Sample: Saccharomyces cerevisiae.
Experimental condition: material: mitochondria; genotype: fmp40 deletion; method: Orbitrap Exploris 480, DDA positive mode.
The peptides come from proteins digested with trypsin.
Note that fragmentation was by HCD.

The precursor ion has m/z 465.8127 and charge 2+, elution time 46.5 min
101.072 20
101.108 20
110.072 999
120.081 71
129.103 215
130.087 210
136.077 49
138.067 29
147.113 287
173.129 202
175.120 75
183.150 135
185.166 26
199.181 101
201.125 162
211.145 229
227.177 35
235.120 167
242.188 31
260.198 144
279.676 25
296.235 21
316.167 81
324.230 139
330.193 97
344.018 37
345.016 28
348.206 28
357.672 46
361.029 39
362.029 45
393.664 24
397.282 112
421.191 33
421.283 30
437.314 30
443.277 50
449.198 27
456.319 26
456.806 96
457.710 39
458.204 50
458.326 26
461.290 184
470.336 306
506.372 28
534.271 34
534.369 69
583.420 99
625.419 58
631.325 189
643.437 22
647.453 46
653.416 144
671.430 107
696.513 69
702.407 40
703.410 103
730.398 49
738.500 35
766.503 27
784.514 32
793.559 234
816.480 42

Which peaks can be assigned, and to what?
y1 147.11; y2 260.20; y4 470.34; y5 583.42; y6 696.51; y7 793.56; y7²⁺ 397.28; b2 235.12; b3 348.21; b4 461.29; b5²⁺ 279.68; b6 671.43; b7 784.51; y1-H2O 129.10; y1-NH3 130.09; y2-H2O 242.19; b3-H2O 330.19; b4-H2O 443.28; b6-H2O 653.42; b7-H2O 766.50; a6 643.44; precursor-H2O²⁺ 456.81; int. PL-CO 183.15; int. LL-CO 199.18; int. PL 211.15; int. LL 227.18; int. PLL 324.23; int. PLLP 421.28; int. LLPL 437.31; int. PLLPL 534.37; int. PLLPLL 647.45; immonium K 101.11; immonium H 110.07

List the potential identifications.
HPLLPLLK (99%)